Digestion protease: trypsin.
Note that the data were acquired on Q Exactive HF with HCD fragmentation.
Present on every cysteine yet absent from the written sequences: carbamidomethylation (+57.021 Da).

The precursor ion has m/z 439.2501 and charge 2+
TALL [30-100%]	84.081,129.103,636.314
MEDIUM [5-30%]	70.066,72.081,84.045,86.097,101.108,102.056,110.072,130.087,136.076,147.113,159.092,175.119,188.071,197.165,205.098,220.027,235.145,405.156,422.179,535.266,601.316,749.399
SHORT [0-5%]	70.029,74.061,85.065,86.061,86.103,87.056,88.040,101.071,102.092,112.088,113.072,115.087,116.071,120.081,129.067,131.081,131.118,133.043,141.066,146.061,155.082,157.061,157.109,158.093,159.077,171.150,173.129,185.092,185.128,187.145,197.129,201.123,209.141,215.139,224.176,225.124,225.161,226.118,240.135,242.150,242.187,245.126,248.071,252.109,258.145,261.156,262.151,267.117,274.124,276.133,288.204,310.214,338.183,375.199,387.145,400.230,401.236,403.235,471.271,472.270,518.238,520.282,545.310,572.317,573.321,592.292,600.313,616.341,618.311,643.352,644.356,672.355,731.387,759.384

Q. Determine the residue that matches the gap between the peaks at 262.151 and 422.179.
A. Observed 160.028, residue mass 160.031, matched to cysteine (C) with carbamidomethylation.

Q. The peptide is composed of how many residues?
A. 7 residues.

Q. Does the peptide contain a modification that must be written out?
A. None.

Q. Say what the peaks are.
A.
175.119	y1+ +R
262.151	y2+ +S
422.179	y3+ +C
535.266	y4+ +I
636.314	y5+ +T
749.399	y6+ +L
375.199	y6++
242.187	b2+ +KL
616.341	b5+ +TIC
157.109	y1-H2O+
158.093	y1-NH3+
245.126	y2-NH3+
405.156	y3-NH3+
518.238	y4-NH3+
618.311	y5-H2O+
731.387	y6-H2O+
224.176	b2-H2O+
225.161	b2-NH3+
101.108	a1+
74.061	immonium T
84.081	immonium K-NH3
86.097	immonium L/I
112.088	immonium R-NH3
133.043	immonium C(cam)

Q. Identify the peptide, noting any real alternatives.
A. {"KLTICSR": 0.99}

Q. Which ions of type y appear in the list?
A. y1, y2, y3, y4, y5 and y6.